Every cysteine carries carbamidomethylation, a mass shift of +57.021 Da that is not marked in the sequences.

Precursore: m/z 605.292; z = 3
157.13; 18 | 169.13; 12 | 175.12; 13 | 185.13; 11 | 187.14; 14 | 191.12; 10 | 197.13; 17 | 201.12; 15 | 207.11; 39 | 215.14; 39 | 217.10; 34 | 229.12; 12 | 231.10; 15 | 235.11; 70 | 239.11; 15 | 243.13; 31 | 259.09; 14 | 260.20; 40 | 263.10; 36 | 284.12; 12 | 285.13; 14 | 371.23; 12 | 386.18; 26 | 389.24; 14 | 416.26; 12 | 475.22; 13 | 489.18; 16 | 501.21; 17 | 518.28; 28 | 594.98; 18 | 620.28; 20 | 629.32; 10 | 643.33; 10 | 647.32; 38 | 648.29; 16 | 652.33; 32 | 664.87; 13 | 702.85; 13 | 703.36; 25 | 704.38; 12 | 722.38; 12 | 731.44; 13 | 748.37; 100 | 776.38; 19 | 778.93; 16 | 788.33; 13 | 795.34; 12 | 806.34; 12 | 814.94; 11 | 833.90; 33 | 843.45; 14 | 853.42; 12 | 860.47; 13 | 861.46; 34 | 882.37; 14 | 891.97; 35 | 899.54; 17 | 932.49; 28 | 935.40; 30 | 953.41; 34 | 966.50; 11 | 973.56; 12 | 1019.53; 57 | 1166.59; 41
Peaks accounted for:
ion	m/z
internal AL-CO	157.13
internal AL	185.13
internal LT-CO	187.14
internal LT-H2O	197.13
internal LT	215.14
internal TE	231.10
a2+	235.11
internal TH	239.11
internal EL	243.13
internal EE	259.09
y2+	260.20
b2+	263.10
internal HF	285.13
y3-H2O+	371.23
internal FTH	386.18
y3+	389.24
internal TEEE	489.18
internal DFTH	501.21
y4+	518.28
y5-H2O+	629.32
y11-H2O++	643.33
y5+	647.32
y11++	652.33
y12++	702.85
y6+	748.37
y13++	776.38
b6+	795.34
y14++	833.90
y7-H2O+	843.45
y7+	861.46
y8+	932.49
b8-H2O+	935.40
b8+	953.41
y9+	1019.53
y10+	1166.59
Peptide matches:
- FDFTHFSALTEEELK, 99%
Monoisotopic mass: 1812.8570 Da; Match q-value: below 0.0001; Order not fixed by the main ion series: L14-K15

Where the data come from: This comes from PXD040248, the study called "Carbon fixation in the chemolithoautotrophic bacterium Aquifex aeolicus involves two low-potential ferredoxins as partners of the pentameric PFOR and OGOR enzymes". Biological source: Aquifex aeolicus. Conditions of this sample: strain: VF5; material: cells; medium: SME mineral medium with thiosulfate under H2/CO2; time: late exponential phase; extract: total protein extract (5% SDS), S-Trap digestion. Proteolytic enzyme: trypsin. Run on Q Exactive, fragmented with HCD.